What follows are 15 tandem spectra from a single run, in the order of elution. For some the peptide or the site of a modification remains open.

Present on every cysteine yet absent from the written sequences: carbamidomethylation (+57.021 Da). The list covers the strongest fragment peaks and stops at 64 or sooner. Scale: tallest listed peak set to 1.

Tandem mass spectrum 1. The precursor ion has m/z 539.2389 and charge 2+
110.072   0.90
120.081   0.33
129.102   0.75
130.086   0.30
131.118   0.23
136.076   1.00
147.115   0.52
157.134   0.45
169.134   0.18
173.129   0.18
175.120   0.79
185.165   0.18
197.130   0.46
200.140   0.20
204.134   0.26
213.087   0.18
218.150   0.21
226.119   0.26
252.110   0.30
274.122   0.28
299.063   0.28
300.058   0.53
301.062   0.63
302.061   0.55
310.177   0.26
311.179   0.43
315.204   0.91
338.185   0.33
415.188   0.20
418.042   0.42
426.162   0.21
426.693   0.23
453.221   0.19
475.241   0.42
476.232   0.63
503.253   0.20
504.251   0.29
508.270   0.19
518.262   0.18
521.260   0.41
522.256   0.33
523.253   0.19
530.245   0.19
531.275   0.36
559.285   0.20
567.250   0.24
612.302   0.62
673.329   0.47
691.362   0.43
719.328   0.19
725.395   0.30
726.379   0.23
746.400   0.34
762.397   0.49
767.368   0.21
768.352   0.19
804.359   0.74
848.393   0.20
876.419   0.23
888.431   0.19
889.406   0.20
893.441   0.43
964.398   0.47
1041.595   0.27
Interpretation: ICMNEDPAK
Estimated probability: 85%
Marked peaks: 147.115: y1; 218.150: y2; 315.204: y3; 804.359: y7; 964.398: y8; 274.122: b2; 129.102: y1-H2O; 130.086: y1-NH3; 200.140: y2-H2O

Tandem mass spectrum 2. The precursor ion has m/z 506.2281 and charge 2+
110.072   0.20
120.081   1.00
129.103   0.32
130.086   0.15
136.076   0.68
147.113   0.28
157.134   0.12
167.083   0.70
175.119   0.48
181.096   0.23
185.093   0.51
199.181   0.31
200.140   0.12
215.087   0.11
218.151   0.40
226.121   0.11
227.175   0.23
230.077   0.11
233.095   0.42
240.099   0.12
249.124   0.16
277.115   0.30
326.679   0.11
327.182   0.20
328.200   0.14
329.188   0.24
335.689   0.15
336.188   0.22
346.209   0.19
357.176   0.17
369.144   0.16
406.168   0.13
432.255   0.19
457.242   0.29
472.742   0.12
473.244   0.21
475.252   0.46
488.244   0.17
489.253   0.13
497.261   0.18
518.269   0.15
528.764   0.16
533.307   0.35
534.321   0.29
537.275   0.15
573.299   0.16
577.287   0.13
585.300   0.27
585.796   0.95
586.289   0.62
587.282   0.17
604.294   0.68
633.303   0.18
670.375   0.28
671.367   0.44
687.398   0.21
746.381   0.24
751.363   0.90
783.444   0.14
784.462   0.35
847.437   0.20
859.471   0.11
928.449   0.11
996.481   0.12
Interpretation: EMFEEQAK
Estimated probability: 98%
Marked peaks: 147.113: y1; 218.151: y2; 346.209: y3; 475.252: y4; 604.294: y5; 751.363: y6; 129.103: y1-H2O; 130.086: y1-NH3; 200.140: y2-H2O; 328.200: y3-H2O; 457.242: y4-H2O; 586.289: y5-H2O; 233.095: a2; 120.081: imm. F

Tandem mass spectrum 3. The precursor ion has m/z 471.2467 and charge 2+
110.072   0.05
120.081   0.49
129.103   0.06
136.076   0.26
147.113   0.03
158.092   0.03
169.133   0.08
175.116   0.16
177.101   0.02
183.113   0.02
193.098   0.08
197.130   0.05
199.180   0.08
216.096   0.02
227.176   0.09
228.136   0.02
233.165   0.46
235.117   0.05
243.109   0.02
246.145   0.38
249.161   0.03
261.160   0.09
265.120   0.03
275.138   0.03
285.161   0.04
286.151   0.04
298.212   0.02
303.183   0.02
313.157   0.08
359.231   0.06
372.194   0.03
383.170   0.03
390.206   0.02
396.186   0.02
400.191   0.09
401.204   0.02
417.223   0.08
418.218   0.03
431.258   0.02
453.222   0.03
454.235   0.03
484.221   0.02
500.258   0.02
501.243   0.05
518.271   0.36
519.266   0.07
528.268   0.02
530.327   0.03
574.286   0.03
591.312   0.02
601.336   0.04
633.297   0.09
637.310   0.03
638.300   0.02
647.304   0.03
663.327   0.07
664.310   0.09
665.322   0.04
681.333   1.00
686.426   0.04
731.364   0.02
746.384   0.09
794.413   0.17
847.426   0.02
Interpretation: FLYTNQR
Estimated probability: 98%
Marked peaks: 175.116: y1; 303.183: y2; 417.223: y3; 518.271: y4; 681.333: y5; 794.413: y6; 261.160: b2; 158.092: y1-NH3; 286.151: y2-NH3; 400.191: y3-NH3; 500.258: y4-H2O; 501.243: y4-NH3; 663.327: y5-H2O; 664.310: y5-NH3; 233.165: a2; 216.096: internal-TN; 243.109: internal-NQ; 265.120: internal-YT; 120.081: imm. F; 136.076: imm. Y

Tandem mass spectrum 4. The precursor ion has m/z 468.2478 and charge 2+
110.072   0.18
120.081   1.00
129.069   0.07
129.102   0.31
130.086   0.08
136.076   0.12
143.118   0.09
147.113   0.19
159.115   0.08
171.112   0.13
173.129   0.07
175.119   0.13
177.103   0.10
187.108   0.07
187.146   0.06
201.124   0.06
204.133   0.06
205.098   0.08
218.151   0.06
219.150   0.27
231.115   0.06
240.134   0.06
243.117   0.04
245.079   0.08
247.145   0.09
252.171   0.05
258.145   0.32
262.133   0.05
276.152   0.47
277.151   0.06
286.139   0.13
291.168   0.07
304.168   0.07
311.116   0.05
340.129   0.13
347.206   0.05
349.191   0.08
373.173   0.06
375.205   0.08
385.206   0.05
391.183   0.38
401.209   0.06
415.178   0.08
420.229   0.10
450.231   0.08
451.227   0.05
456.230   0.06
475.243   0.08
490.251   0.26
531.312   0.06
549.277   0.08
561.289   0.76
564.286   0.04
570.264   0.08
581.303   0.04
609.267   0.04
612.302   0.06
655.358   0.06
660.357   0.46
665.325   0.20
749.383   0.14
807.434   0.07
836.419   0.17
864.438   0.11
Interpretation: AGFVAVDEK
Estimated probability: 99%
Marked peaks: 147.113: y1; 276.152: y2; 391.183: y3; 490.251: y4; 561.289: y5; 660.357: y6; 807.434: y7; 864.438: y8; 375.205: b4; 129.102: y1-H2O; 130.086: y1-NH3; 258.145: y2-H2O; 373.173: y3-H2O; 347.206: a4; 143.118: internal-VA-CO; 171.112: internal-VA; 177.103: internal-GF-CO; 205.098: internal-GF; 219.150: internal-FV-CO; 245.079: internal-DE; 247.145: internal-FV; 286.139: internal-AVD; 304.168: internal-GFV; 385.206: internal-VAVD; 120.081: imm. F

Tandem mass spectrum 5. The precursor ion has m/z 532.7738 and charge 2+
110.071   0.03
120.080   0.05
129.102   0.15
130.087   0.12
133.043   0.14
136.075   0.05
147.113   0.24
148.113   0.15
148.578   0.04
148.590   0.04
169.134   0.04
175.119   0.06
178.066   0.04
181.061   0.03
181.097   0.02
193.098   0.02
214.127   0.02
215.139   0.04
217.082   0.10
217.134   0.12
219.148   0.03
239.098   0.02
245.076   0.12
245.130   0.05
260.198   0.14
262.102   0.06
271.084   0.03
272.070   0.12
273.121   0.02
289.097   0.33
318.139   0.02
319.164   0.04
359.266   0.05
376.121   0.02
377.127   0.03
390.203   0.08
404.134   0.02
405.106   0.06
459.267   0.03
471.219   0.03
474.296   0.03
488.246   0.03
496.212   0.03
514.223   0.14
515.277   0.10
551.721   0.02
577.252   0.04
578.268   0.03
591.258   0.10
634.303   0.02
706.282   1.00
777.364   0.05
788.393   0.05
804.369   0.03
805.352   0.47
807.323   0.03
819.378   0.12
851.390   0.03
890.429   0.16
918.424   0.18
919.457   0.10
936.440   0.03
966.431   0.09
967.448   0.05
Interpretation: GRDFDDVLK
Estimated probability: 75%
Marked peaks: 147.113: y1; 260.198: y2; 359.266: y3; 474.296: y4; 214.127: b2; 591.258: b5; 706.282: b6; 805.352: b7; 918.424: b8; 129.102: y1-H2O; 130.087: y1-NH3; 120.080: imm. F

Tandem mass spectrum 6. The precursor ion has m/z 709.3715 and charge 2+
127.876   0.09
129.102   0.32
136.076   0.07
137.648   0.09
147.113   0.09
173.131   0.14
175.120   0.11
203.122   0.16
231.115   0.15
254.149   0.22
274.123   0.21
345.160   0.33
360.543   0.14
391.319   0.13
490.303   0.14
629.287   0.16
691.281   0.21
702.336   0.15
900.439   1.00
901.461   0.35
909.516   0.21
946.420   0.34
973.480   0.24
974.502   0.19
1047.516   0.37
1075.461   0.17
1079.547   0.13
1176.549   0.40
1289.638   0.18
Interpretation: KIEFPTPTEEAR
Estimated probability: 99%
Marked peaks: 175.120: y1; 702.336: y6; 900.439: y8; 1047.516: y9; 1176.549: y10; 1289.638: y11

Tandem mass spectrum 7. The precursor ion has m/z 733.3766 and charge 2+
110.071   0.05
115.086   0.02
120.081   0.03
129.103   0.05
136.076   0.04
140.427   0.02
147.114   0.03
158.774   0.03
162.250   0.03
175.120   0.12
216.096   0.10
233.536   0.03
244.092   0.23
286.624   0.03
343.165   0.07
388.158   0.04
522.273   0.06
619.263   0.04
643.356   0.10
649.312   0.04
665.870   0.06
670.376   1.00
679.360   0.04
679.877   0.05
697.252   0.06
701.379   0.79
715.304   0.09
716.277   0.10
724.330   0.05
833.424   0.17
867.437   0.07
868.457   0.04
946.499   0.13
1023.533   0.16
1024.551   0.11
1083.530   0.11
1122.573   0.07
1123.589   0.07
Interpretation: no reliable match

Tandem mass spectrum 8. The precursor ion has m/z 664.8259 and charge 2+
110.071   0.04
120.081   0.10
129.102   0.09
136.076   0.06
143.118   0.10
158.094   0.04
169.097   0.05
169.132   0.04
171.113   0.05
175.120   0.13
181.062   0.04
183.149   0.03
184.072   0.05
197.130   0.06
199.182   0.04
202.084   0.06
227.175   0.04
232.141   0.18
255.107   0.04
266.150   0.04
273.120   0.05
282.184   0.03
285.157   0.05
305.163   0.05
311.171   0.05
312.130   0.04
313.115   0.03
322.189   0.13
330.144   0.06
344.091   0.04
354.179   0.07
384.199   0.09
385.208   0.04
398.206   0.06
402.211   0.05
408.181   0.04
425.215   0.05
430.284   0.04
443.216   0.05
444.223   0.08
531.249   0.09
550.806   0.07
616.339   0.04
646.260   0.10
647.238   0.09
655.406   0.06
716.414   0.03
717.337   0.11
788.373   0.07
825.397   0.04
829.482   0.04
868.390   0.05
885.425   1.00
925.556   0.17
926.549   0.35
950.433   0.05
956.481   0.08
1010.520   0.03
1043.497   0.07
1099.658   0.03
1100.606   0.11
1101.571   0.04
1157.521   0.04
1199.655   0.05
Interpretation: unassigned
Some peaks fit a peptide that may have been co-isolated: GINSAPAWSPDGR/2 at m/z 664.33, with 171.113: b2; 175.120: y1; 232.141: y2; 285.157: b3; 444.223: y4; 531.249: y5; 788.373: y7; 885.425: y8; 1043.497: y10

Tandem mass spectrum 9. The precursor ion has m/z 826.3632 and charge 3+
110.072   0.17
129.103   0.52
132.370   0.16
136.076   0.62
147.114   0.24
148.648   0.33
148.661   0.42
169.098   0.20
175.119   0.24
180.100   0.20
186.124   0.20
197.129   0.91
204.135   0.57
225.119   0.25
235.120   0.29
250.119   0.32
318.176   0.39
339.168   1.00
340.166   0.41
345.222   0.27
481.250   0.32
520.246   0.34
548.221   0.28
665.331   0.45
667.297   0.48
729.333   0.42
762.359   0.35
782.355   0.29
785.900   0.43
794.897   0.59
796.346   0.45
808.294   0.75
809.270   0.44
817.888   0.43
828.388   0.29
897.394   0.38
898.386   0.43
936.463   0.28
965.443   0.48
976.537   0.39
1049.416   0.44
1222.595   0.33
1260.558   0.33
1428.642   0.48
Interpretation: [-17.0265]-QINYGDTHHPAFSETEGEYNGK
Estimated probability: 90%
Marked peaks: 147.114: y1; 204.135: y2; 318.176: y3; 481.250: y4; 667.297: y6; 796.346: y7; 897.394: y8; 1260.558: y11; 1428.642: y13; 339.168: b3; 129.103: y1-H2O; 186.124: y2-H2O; 197.129: a2; 110.072: imm. H; 136.076: imm. Y

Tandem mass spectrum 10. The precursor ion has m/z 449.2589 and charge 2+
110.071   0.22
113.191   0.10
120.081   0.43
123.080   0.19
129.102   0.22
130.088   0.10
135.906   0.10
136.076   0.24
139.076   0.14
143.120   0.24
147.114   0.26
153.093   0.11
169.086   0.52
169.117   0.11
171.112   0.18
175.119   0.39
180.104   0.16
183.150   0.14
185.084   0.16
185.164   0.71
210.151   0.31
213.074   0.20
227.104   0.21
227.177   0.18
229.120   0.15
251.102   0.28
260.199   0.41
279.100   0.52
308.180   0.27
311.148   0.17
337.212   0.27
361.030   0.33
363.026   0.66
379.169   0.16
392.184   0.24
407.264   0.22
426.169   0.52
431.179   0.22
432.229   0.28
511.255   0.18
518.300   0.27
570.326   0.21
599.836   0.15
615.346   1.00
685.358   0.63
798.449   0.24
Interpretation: VIDYFIK
Estimated probability: 95%
Marked peaks: 147.114: y1; 260.199: y2; 407.264: y3; 570.326: y4; 685.358: y5; 798.449: y6; 129.102: y1-H2O; 130.088: y1-NH3; 185.164: a2; 392.184: internal-IDY; 426.169: internal-DYF; 120.081: imm. F; 136.076: imm. Y

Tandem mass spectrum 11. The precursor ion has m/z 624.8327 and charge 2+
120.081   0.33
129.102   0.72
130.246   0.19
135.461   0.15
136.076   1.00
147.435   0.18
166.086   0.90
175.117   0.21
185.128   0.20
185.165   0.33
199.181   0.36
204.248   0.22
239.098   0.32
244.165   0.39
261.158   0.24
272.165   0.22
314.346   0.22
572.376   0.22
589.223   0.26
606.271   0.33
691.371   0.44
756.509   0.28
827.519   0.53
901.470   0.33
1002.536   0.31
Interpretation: not identified

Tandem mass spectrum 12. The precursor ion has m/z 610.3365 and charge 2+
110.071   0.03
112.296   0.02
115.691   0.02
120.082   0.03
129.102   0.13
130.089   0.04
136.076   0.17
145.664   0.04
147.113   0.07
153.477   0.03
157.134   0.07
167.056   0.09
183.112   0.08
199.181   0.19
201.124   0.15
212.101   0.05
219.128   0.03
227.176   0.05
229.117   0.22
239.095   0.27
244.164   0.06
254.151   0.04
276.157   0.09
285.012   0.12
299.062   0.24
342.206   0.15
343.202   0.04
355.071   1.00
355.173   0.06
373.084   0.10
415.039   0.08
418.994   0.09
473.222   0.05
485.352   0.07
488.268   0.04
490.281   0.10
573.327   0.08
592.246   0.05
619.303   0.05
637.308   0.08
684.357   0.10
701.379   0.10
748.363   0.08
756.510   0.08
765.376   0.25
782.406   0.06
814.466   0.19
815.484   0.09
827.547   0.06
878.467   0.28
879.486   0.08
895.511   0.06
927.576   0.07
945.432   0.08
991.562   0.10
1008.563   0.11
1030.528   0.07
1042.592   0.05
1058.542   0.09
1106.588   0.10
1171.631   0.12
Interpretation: LDILQM[+15.9949]TIEK
Estimated probability: 95%
Marked peaks: 147.113: y1; 276.157: y2; 490.281: y4; 765.376: y6; 878.467: y7; 991.562: y8; 1106.588: y9; 229.117: b2; 342.206: b3; 129.102: y1-H2O; 130.089: y1-NH3; 573.327: y5-CH4SO; 619.303: y5-H2O; 748.363: y6-NH3; 814.466: y7-CH4SO; 201.124: a2

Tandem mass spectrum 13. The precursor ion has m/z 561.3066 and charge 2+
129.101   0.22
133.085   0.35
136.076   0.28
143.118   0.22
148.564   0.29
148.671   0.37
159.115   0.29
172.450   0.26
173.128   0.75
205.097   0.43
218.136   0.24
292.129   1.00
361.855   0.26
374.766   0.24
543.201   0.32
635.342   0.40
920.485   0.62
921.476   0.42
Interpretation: no reliable match

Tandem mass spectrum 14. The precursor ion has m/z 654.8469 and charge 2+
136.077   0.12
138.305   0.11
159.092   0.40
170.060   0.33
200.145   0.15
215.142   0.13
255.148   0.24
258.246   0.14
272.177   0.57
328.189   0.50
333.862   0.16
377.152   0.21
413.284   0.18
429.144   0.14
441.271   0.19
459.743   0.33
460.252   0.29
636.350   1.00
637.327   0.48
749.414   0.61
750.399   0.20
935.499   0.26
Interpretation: unassigned

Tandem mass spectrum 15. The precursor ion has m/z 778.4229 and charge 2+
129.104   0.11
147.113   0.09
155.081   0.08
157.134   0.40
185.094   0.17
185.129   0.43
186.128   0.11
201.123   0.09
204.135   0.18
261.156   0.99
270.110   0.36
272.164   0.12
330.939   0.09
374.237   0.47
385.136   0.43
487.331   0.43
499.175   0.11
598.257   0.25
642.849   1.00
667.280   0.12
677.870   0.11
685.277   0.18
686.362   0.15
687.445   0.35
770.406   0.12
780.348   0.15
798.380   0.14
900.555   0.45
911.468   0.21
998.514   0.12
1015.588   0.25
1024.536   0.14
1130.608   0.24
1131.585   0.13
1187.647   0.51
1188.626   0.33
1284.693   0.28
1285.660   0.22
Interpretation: no reliable match

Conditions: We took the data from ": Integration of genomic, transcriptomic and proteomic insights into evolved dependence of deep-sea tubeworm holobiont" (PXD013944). Metaproteomic profiling of the symbiont-bearing trophosome of a methane-seep tubeworm, integrated with symbiont genome and holobiont transcriptome data, to study host-symbiont interdependence. Trophosome tissue from three individuals served as replicates; there are no experimental treatment groups. Conditions of this sample: organism: Paraescarpia echinospica with endosymbiont; material: trophosome; setting: deep-sea cold seep. The sample was digested using trypsin. The spectra were recorded on LTQ Orbitrap.